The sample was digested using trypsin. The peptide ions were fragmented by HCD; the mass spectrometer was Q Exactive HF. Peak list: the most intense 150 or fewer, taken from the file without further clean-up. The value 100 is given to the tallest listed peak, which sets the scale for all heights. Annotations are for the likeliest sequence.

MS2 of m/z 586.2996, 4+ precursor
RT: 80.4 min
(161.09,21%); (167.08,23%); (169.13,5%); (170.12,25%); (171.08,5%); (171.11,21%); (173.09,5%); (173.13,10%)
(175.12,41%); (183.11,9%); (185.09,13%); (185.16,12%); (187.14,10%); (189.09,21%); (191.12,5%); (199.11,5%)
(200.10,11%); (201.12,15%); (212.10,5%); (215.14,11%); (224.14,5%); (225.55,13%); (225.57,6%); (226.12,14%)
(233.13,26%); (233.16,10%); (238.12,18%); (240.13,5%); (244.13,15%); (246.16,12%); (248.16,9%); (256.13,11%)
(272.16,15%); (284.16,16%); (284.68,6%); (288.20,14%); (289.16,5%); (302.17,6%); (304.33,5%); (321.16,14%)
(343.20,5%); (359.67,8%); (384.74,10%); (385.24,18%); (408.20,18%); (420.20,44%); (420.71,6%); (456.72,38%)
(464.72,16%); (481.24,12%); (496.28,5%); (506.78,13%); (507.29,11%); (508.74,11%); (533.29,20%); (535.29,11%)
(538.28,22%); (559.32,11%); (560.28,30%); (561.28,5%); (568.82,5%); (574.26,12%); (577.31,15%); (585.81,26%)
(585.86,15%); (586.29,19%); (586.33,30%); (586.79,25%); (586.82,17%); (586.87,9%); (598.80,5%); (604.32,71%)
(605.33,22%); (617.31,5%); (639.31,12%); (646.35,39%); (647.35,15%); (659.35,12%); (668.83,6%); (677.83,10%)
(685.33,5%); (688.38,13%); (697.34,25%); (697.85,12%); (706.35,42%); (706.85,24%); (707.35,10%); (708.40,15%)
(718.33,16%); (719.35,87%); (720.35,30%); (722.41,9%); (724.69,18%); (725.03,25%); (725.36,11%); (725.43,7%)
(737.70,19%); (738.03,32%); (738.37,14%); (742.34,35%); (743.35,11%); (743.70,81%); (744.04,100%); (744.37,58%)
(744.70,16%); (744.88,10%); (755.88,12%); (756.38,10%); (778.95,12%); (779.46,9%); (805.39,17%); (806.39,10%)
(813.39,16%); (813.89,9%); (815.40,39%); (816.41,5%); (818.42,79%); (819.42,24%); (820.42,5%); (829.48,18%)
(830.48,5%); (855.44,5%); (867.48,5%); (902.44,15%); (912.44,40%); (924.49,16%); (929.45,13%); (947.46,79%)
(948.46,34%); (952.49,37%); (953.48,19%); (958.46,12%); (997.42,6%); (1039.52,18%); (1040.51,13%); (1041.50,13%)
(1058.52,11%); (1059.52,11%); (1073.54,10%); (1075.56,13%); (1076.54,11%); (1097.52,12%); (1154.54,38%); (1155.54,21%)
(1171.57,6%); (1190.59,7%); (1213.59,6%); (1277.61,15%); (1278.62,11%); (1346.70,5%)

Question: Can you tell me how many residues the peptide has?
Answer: Number of residues: 22.

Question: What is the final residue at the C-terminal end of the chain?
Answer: Arginine (R)

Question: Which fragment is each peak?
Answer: 175.12 -> y1 +R; 289.16 -> y2 +N; 420.20 -> y3 +M; 533.29 -> y4 +I; 604.32 -> y5 +A; 719.35 -> y6 +D; 818.42 -> y7 +V; 947.46 -> y8 +E; 1075.56 -> y9 +K; 538.28 -> y9²⁺; 1190.59 -> y10 +D; 1277.61 -> y11 +S; 639.31 -> y11²⁺; 724.69 -> y20³⁺; 743.70 -> y21³⁺ +G; 171.11 -> b2 +IG; 855.44 -> b9; 952.49 -> b10 +P; 929.45 -> y8-H2O; 1058.52 -> y9-NH3; 924.49 -> a10; 605.33 -> y5 isotope; 720.35 -> y6 isotope; 725.03 -> y20³⁺ isotope; 725.36 -> y20³⁺ 2nd isotope; 744.04 -> y21³⁺ isotope; 744.37 -> y21³⁺ 2nd isotope; 744.70 -> y21³⁺ 3rd isotope; 819.42 -> y7 isotope; 820.42 -> y7 2nd isotope; 948.46 -> y8 isotope; 953.48 -> b10 isotope; 1059.52 -> y9-NH3 isotope; 1278.62 -> y11 isotope

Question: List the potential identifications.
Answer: IGGTSDRPAPISDKEVDAIMNR
P(correct): 99%

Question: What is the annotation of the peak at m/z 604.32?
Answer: It is y5 at m/z 604.32: the last 5 residues (AIMNR), charge 1+.

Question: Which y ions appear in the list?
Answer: y1, y2, y3, y4, y5, y6, y7, y8, y9, y10, y11, y20 and y21.

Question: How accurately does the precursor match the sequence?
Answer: Theoretical m/z = 586.2997, thus error = -0.1 ppm.

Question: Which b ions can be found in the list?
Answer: b2, b9 and b10.